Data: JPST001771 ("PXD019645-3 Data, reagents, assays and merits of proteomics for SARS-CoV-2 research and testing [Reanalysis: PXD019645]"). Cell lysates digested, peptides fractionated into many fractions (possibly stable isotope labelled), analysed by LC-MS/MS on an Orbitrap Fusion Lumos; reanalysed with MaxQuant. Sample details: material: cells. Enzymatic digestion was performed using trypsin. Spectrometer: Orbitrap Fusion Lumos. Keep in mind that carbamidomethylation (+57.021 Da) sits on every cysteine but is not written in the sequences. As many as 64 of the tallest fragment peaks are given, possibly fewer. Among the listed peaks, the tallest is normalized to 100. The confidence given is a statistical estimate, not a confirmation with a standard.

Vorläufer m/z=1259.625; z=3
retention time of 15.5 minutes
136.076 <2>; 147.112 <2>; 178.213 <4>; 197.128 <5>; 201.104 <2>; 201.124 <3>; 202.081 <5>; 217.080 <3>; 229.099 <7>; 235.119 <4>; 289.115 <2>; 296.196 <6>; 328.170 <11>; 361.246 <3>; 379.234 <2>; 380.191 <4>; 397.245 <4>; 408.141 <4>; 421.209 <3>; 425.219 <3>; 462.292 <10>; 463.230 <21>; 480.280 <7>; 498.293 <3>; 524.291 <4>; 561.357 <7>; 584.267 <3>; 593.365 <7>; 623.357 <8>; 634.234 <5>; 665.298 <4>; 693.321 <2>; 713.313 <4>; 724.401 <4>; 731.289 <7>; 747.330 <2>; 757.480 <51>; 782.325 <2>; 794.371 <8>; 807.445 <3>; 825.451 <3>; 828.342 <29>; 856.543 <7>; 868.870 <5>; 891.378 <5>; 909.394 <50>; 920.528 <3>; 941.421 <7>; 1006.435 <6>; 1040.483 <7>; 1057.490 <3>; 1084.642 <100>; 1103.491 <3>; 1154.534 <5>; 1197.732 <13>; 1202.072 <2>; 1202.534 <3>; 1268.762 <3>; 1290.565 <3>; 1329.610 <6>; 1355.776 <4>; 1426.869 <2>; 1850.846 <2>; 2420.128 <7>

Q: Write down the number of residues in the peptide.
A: Residue count: 35.

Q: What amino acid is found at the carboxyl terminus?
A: K = lysine.

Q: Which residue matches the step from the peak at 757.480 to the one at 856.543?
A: The gap equals 99.063 and corresponds to valine (V), which has a residue mass of 99.068.

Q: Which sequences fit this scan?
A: SETEPHLDPPPEYEDIVNSNSASAIPMVPVVTTIK (prob. 99%)

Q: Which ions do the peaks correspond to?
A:
- imm. Y, 136.08
- y1, 147.11
- int. VP, 197.13
- int. PM-CO, 201.10
- int. VT, 201.12
- int. NS, 202.08
- b2, 217.08
- int. PM, 229.10
- int. PH, 235.12
- int. SNS, 289.12
- int. VPV, 296.20
- int. PMV, 328.17
- y3, 361.25
- int. PVVT, 397.25
- int. YED, 408.14
- int. PPPE, 421.21
- int. PMVP, 425.22
- y4, 462.29
- int. PHLD, 463.23
- int. PVVTT, 498.29
- int. PMVPV, 524.29
- y5, 561.36
- int. PPPEY, 584.27
- int. PMVPVV, 623.36
- int. PEYED, 634.23
- b12(2+), 665.30
- int. PPPEYE, 713.31
- int. PPEYED, 731.29
- y7, 757.48
- b7, 794.37
- y8, 856.54
- b15(2+), 868.87
- b8-H2O, 891.38
- b8, 909.39
- b9, 1006.44
- y10, 1084.64
- b10, 1103.49
- y11, 1197.73
- b22-H2O(2+), 1202.53
- y12, 1268.76
- b24(2+), 1290.57
- b12, 1329.61
- y13, 1355.78

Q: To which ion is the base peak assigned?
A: m/z 1084.642 corresponds to y10, i.e. the last 10 residues (PMVPVVTTIK), charge 1+.

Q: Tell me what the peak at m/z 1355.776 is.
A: mz=1355.776; ion=y13; description=the last 13 residues (SAIPMVPVVTTIK), charge 1+

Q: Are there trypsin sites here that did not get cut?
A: No, none.

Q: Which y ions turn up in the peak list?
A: y1, y3, y4, y5, y7, y8, y10, y11, y12 and y13.